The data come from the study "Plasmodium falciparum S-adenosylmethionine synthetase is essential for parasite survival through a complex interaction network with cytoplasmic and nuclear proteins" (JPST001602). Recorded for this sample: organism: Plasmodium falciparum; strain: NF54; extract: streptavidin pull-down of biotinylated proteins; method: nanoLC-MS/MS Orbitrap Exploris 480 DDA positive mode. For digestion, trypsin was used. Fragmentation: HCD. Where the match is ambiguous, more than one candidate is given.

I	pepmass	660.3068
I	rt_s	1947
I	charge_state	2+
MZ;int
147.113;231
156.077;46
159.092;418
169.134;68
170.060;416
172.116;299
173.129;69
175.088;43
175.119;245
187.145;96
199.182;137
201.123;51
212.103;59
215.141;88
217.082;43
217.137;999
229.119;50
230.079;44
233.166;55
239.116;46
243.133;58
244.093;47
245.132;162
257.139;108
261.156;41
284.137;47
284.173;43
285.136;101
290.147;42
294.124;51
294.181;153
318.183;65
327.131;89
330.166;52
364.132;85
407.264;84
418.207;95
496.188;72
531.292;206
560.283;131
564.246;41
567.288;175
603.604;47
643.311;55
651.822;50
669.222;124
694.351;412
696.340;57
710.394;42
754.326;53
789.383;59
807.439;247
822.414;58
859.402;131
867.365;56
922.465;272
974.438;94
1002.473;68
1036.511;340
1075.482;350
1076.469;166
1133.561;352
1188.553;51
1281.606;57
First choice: MITDYC(cam)EIFK
Est. probability: 99%
Modified residues: carbamidomethylation on C6; Molecular formula: C59H90N12O18S2; Monoisotopic mass: 1318.5937 Da; Matched intensity: 28%; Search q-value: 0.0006
Peak annotations: 217.137 (a2+); 1075.482 (y8+); 147.113 (y1+); 245.132 (b2+); 294.181 (y2+); 859.402 (y6+); 974.438 (y7+); 407.264 (y3+); 318.183 (a3+); 696.340 (y5+); 330.166 (internal-ITD); 1188.553 (y9+)